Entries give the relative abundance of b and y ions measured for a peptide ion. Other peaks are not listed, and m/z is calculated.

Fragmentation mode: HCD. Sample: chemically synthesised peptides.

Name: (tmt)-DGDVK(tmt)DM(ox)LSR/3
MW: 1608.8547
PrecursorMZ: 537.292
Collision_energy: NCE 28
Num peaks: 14
175.119 14 y1
262.151 1 y2
345.197 8 b1
375.235 1 y3
487.290 7 b5²⁺
497.781 2 y6²⁺
517.246 36 b3
522.270 25 y4
544.803 100 b6²⁺
547.315 65 y7²⁺
618.321 11 b7²⁺
633.340 8 y9²⁺
674.863 7 b8²⁺
718.379 13 b9²⁺

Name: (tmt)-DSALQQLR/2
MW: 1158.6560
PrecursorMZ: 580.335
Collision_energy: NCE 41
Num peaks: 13
175.119 88 y1
288.203 9 y2
345.197 32 b1
416.262 7 y3
432.229 23 b2
503.266 100 b3
544.320 11 y4
616.350 88 b4
657.404 9 y5
728.441 11 y6
744.409 63 b5
815.473 75 y7
872.468 31 b6

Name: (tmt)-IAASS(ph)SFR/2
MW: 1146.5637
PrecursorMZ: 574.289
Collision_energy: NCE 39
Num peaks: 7
175.119 100 y1
322.187 12 y2
343.254 62 b1
409.219 41 y3
414.291 44 b2
485.328 46 b3
572.361 8 b4

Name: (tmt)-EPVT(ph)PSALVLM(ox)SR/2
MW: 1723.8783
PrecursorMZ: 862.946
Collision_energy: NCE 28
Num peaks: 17
175.119 5 y1
262.151 3 y2
359.213 100 b1
409.186 2 y3
456.266 4 b2
522.270 3 y4
555.334 12 b3
621.339 3 y5
683.844 6 y12²⁺
734.423 4 y6
736.348 3 b4
805.460 19 y7
892.492 2 y8
989.545 57 y9
1104.554 2 b8
1203.622 2 b9
1366.680 9 y12

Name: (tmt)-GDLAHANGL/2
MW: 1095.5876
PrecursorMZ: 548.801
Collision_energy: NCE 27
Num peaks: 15
132.102 1 y1
189.123 3 y2
303.166 10 y3
362.203 100 b5²⁺
374.203 7 y4
397.722 78 b6²⁺
402.219 14 b2
454.743 89 b7²⁺
483.254 67 b8²⁺
511.262 14 y5
515.303 8 b3
582.299 2 y6
586.340 63 b4
723.399 33 b5
794.436 16 b6

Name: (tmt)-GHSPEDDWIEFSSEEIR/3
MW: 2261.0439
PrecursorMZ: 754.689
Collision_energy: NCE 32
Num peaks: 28
175.119 25 y1
212.629 3 b2²⁺
256.145 5 b3²⁺
287.192 10 b1
288.203 29 y2
304.671 3 b4²⁺
369.193 14 b5²⁺
417.246 9 y3
424.251 36 b2
426.706 23 b6²⁺
484.220 100 b7²⁺
511.283 61 b3
546.288 6 y4
577.259 15 b8²⁺
608.335 2 b4
633.320 16 y5
633.801 4 b9²⁺
720.352 34 y6
737.378 7 b5
852.405 12 b6
867.421 56 y7
967.432 69 b7
996.463 84 y8
1109.547 33 y9
1153.511 8 b8
1295.627 6 y10
1410.654 2 y11
1525.681 2 y12

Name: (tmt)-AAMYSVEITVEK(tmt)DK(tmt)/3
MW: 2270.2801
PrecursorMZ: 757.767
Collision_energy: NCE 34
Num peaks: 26
301.207 28 b1
372.244 28 b2
376.276 100 y1
424.784 22 y3²⁺
489.305 6 y4²⁺
491.303 17 y2
503.285 28 b3
538.839 28 y5²⁺
589.363 17 y6²⁺
645.905 17 y7²⁺
666.348 17 b4
753.380 22 b5
759.961 11 y9²⁺
803.477 17 y10²⁺
848.561 6 y3
852.449 17 b6
885.008 11 y11²⁺
891.000 6 b12²⁺
948.513 22 b13²⁺
950.529 11 y12²⁺
977.603 17 y4
981.491 22 b7
986.047 11 y13²⁺
1076.672 6 y5
1094.575 6 b8
1177.719 11 y6

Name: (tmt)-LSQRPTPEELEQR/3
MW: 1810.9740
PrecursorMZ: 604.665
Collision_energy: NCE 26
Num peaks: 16
175.119 10 y1
303.178 71 y2
343.254 3 b1
357.727 32 b4²⁺
450.725 6 y7²⁺
456.777 6 b6²⁺
545.304 6 y4
569.825 10 b8²⁺
634.346 23 b9²⁺
674.347 3 y5
690.888 13 b10²⁺
735.371 6 y12²⁺
755.409 100 b11²⁺
819.438 13 b12²⁺
900.442 10 y7
1098.543 10 y9

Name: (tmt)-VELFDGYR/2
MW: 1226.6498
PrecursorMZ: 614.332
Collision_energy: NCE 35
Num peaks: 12
175.119 20 y1
329.239 15 b1
338.182 2 y2
395.204 100 y3
458.281 19 b2
571.365 20 b3
657.299 3 y5
718.434 9 b4
770.383 8 y6
833.461 54 b5
890.482 18 b6
899.426 12 y7

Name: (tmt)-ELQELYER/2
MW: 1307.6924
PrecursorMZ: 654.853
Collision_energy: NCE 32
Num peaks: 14
175.119 92 y1
304.162 7 y2
359.213 41 b1
467.225 7 y3
472.297 23 b2
580.309 43 y4
600.355 30 b3
709.352 12 y5
729.398 100 b4
837.410 19 y6
842.482 77 b5
950.494 44 y7
1005.545 36 b6
1134.588 45 b7

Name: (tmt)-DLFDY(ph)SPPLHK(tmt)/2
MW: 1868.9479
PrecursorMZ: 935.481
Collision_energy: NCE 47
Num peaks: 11
345.197 100 b1
376.276 46 y1
458.281 25 b2
513.335 32 y2
605.350 14 b3
626.419 4 y3
720.377 57 b4
723.471 15 y4
820.524 15 y5
963.406 4 b5
1050.438 4 b6

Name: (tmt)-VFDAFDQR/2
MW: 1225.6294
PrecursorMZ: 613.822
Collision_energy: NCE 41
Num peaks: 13
175.119 21 y1
303.178 100 y2
329.239 19 b1
418.204 2 y3
476.307 6 b2
565.273 1 y4
591.334 39 b3
636.310 18 y5
662.371 18 b4
751.337 2 y6
809.440 4 b5
898.405 4 y7
924.466 11 b6

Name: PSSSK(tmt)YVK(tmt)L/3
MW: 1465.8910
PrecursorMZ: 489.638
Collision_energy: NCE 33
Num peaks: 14
132.102 3 y1
185.092 14 b2
245.184 3 y2²⁺
272.124 2 b3
358.711 16 b5²⁺
440.242 10 b6²⁺
489.360 61 y2
554.878 10 y5²⁺
588.428 16 y3
598.394 18 y6²⁺
641.910 61 y7²⁺
668.405 2 b8²⁺
685.426 100 y8²⁺
751.492 15 y4

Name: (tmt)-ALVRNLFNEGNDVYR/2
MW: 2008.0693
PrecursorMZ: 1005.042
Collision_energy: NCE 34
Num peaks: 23
175.119 61 y1
301.207 24 b1
338.182 14 y2
414.291 22 b2
437.251 100 y3
513.360 17 b3
552.278 6 y4
579.353 3 b8²⁺
643.875 7 b9²⁺
669.461 11 b4
723.342 35 y6
729.407 6 b11²⁺
786.920 58 b12²⁺
836.454 16 b13²⁺
852.385 7 y7
917.986 11 b14²⁺
1043.656 4 b7
1113.496 4 y9
1157.699 4 b8
1226.580 5 y10
1286.742 8 b9
1340.623 5 y11
1572.833 13 b12